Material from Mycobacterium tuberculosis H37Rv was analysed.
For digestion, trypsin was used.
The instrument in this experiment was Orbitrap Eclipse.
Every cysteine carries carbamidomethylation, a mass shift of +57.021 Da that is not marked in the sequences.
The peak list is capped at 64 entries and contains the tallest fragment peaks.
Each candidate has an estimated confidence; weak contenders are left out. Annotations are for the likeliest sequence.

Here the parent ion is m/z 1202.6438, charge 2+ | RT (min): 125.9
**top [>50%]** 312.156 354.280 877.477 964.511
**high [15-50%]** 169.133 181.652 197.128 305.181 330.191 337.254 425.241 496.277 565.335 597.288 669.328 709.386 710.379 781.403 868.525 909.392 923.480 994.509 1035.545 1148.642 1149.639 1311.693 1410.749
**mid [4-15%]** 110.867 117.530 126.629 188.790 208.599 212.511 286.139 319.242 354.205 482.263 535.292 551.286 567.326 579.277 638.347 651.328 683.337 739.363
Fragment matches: [(877.477, "y(9)"), (312.156, "internal-DPV"), (964.511, "y(10)"), (1311.693, "y(13)"), (1035.545, "y(11)"), (710.379, "b(7)"), (597.288, "b(6)"), (709.386, "y(7)"), (496.277, "internal-PVDIA"), (425.241, "internal-PVDI"), (1149.639, "y(12)+i"), (923.480, "b(10)"), (169.133, "internal-PV-CO"), (1148.642, "y(12)"), (305.181, "y(3)"), (1410.749, "y(14)"), (994.509, "b(11)"), (781.403, "b(8)"), (565.335, "y(5)"), (197.128, "internal-PV"), (579.277, "b(6)-H2O"), (286.139, "b(3)"), (482.263, "b(5)")]
Sequence: LGDPVDIAAAAVYLASPAGSFLTGK
Confidence in the match: 0.99
Alternative assignments: none
Formula: C110H174N26O34; Mass error: +1.9 ppm; Share of listed intensity explained: 65%; Bonds covered: 15 of 24; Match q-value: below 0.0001; Source protein: Uncharacterized oxidoreductase Rv0927c (Rv0927c, P9WGQ5); Position in protein: 219-243; Observed mass: 2403.273 Da; Residues the ladder does not order: L1-D3, P4-V5, P17-A18, G19-S20, F21-L22, T23-K25